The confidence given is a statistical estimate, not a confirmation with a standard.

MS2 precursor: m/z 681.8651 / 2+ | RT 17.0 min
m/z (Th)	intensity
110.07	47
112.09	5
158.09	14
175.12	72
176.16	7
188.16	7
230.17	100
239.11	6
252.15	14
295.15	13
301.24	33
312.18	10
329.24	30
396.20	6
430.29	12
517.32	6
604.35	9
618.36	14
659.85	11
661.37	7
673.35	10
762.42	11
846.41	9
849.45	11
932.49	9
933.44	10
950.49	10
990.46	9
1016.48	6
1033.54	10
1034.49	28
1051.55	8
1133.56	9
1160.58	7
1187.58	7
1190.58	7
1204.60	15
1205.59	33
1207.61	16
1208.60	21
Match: (+229.16)-VTSSGTSTTHR, confident, 99%
PTMs: a TMT 6/10/11-plex tag on the N-terminus | Formula: C52[13C]4H96N17[15N]O21 | Monoisotopic mass: 1361.7102 Da | Error: +4.0 ppm | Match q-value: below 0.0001 | Residues the ladder does not order: none
Explained peaks: 110.07 = immonium H | 112.09 = immonium R-NH3 | 158.09 = y1-NH3+ | 175.12 = y1+ | 230.17 = intact tag | 239.11 = int TH | 295.15 = y2-NH3+ | 301.24 = a1+ | 312.18 = y2+ | 329.24 = b1+ | 396.20 = y3-NH3+ | 430.29 = b2+ | 517.32 = b3+ | 604.35 = b4+ | 661.37 = b5+ | 673.35 = p-NH3++ | 762.42 = b6+ | 846.41 = y8+ | 849.45 = b7+ | 932.49 = b8-H2O+ | 933.44 = y9+ | 1016.48 = y10-H2O+ | 1033.54 = b9-H2O+ | 1034.49 = y10+ | 1051.55 = b9+

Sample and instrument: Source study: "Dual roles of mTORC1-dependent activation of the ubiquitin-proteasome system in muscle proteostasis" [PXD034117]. Sample species: Mus musculus. Sample conditions: material: skeletal muscle. Digestion protease: trypsin. The mass spectrometer used for acquisition was Q Exactive HF.